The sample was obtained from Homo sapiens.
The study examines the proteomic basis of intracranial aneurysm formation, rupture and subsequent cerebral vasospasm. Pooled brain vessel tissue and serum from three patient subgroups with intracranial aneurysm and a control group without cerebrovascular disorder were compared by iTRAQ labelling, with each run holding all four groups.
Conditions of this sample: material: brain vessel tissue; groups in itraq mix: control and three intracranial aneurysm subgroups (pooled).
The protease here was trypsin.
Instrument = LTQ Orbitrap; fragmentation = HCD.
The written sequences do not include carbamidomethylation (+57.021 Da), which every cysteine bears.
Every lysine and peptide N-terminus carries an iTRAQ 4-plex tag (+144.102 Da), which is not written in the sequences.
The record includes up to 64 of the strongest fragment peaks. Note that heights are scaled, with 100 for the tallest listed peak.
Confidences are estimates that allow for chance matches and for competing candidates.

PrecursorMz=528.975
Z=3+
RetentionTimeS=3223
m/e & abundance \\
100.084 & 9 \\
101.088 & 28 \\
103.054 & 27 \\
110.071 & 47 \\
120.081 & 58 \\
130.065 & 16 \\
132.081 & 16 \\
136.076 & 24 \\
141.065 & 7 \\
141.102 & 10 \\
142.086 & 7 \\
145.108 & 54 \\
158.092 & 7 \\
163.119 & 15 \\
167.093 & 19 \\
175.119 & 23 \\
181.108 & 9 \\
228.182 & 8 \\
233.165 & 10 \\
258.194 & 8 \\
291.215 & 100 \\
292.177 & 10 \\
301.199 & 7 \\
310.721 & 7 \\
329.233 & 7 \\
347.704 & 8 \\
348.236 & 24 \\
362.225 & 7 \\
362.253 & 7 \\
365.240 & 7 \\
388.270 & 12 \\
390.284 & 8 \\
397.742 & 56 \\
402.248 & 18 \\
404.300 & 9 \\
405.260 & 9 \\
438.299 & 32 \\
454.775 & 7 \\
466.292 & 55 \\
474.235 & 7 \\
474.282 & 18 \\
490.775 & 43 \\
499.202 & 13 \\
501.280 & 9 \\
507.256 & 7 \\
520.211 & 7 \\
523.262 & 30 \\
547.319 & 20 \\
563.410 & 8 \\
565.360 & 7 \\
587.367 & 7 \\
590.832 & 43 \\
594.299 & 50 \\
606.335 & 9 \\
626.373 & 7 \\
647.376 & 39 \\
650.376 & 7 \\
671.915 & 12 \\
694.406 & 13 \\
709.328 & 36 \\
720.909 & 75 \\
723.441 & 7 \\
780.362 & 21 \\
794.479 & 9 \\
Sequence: FISLGEACKK - 0.99
Theoretical neutral mass: 1583.9071 Da
Matched intensity: 38%
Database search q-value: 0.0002
Protein match: Complement C3 (C3, P01024)
Protein positions: 713-722
Order not fixed by the main ion series: G5-E6
Ion assignments: 291.215 = y(1), 563.410 = y(2), 723.441 = y(3), 362.225 = y(3)++, 794.479 = y(4), 397.742 = y(4)++, 490.775 = y(6)++, 547.319 = y(7)++, 590.832 = y(8)++, 647.376 = y(9)++, 292.177 = b(1), 405.260 = b(2), 474.282 = b(3)-H2O, 587.367 = b(4)-H2O, 120.081 = imm(F), 145.108 = tag ion